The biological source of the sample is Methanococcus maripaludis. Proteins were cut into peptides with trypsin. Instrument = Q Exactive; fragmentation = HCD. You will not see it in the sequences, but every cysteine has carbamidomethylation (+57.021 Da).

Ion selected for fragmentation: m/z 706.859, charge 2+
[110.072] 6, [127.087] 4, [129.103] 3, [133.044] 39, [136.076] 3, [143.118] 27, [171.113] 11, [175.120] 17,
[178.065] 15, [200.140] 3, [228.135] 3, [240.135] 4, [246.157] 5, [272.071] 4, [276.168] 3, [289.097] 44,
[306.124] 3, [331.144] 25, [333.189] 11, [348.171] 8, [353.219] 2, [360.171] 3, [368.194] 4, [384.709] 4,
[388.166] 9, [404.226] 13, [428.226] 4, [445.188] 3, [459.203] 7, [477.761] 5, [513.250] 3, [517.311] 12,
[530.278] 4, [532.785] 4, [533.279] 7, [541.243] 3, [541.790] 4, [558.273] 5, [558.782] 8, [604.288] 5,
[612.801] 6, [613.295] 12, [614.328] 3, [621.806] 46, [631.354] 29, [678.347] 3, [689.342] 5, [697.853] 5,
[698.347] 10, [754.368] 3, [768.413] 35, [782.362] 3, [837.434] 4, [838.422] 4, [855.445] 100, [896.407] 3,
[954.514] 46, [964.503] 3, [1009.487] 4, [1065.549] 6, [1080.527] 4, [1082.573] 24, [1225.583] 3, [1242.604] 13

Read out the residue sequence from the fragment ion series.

At charge 2+, a precursor m/z of 706.859 gives a neutral mass of 1411.703 Da.

y ladder, read from the C-terminal end, beginning with water plus a proton (19.018):
y1 175.120: +156.102 = R
y2 246.157: +71.037 = A
y3 333.189: +87.032 = S
y4 404.226: +71.037 = A
y5 517.311: +113.085 = L/I
y6 631.354: +114.043 = N
y7 768.413: +137.059 = H
y8 855.445: +87.032 = S
y9 954.514: +99.069 = V
y10 1082.573: +128.059 = Q
y11 1242.604: +160.031 = C(+57.02)
Whole peptide (MH+) minus the last y ion: 170.11 = a gap that may be A + V, or G + L/I (this step gives no order)

b series read N-terminus first; origin at a proton (1.007):
b2 171.113: +170.106 = a gap that may be A + V, or G + L/I (this step gives no order)
b3 331.144: +160.031 = C(+57.02)
b4 459.203: +128.059 = Q
b5 558.273: +99.070 = V
b7 782.362: +224.089 = a gap that may be H + S (this step gives no order)
b8 896.407: +114.045 = N
b9 1009.487: +113.080 = L/I
b10 1080.527: +71.040 = A
Last b ion to whole peptide (MH+, less water): 314.17 = a gap that may be K + W (this step gives no order)

So far the sequence reads (170.106 Da)CQVSHNLASAR, with masses in place of the unread parts. Leu and Ile weigh the same, so both are written L.

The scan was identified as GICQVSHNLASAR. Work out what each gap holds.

Gap 170.106 -> GI (170.106)
Calculated mass 1411.699 Da; observed 1411.703 Da.

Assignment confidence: 99%
Assignments: 855.445 y8; 954.514 y9; 621.806 y11^2; 289.097 int. CQ; 133.044 immonium C(cam); 768.413 y7; 631.354 y6; 143.118 a2; 331.144 b3; 1082.573 y10; 175.120 y1; 404.226 y4; 1242.604 y11; 517.311 y5; 613.295 y11-NH3^2; 333.189 y3; 171.113 b2; 698.347 parent-NH3^2; 388.166 int. CQV; 459.203 b4; 533.279 y10-NH3^2; 612.801 y11-H2O^2; 110.072 immonium H; 1065.549 y10-NH3; 246.157 y2; 477.761 y9^2; 697.853 parent-H2O^2; 558.273 b5; 541.790 y10^2; 838.422 y8-NH3; 837.434 y8-H2O; 530.278 a5; 428.226 y8^2; 532.785 y10-H2O^2; 1009.487 b9; 1080.527 b10; 384.709 y7^2; 896.407 b8; 541.243 b5-NH3; 782.362 b7; 678.347 y12^2; 200.140 int. QV-CO; 1225.583 y11-NH3; 754.368 a7; 228.135 int. QV; 614.328 y6-NH3